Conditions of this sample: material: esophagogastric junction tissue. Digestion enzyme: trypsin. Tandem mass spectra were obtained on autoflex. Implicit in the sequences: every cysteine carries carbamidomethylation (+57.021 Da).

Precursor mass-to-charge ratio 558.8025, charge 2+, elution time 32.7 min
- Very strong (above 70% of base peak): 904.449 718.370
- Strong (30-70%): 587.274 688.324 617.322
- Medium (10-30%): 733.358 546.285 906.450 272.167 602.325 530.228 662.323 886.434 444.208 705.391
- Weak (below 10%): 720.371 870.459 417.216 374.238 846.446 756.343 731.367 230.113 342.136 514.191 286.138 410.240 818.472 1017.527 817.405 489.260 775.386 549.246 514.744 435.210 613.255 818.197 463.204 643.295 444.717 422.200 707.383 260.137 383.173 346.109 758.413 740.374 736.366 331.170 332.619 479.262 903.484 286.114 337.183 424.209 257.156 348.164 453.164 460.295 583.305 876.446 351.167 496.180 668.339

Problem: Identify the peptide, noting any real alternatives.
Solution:
1) VIWTAGDVQK	high, 99%

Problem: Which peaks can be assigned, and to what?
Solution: internal TAG at 230.113; y3 at 374.238; y4 at 489.260; y5 at 546.285; y6 at 617.322; y7 at 718.370; y8-H2O at 886.434; y8 at 904.449; y9 at 1017.527